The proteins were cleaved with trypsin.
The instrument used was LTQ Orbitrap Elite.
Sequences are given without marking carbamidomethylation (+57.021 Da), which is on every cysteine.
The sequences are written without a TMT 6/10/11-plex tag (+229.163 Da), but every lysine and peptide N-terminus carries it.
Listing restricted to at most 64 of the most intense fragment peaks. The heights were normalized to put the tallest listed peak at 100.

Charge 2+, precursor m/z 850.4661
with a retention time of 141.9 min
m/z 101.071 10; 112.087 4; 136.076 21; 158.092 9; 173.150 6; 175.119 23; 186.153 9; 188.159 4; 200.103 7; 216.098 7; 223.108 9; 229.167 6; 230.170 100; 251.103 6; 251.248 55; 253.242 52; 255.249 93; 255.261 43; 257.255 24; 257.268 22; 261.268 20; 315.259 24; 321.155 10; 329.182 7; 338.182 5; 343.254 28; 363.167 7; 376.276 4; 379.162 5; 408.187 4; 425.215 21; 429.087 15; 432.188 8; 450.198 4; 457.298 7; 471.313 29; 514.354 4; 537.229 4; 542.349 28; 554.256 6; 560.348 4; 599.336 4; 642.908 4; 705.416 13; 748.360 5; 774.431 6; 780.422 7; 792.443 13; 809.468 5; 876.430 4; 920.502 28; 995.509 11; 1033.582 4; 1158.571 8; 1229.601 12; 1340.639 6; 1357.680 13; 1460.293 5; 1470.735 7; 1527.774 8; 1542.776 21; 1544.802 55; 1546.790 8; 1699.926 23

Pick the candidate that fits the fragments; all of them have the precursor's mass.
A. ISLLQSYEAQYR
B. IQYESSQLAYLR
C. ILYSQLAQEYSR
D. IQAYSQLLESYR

The answer is D, IQAYSQLLESYR. Count of matched b and y ions: 4 for A, 5 for B, 5 for C and 16 for D.

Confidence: 0.99
Explained peaks: {"175.119": "y1", "338.182": "y2", "425.215": "y3", "554.256": "y4", "780.422": "y6", "995.509": "y8", "1158.571": "y9", "1229.601": "y10", "1357.680": "y11", "343.254": "b1", "471.313": "b2", "542.349": "b3", "705.416": "b4", "792.443": "b5", "920.502": "b6", "1033.582": "b7", "158.092": "y1-NH3", "321.155": "y2-NH3", "408.187": "y3-NH3", "537.229": "y4-NH3", "1340.639": "y11-NH3", "774.431": "b5-H2O", "315.259": "a1", "514.354": "a3", "1699.926": "prec", "329.182": "internal SQL", "363.167": "internal QAY", "379.162": "internal YSQ", "450.198": "internal QAYS", "101.071": "Imm-Q", "112.087": "Imm-R-NH3", "136.076": "Imm-Y", "230.170": "tag ion"}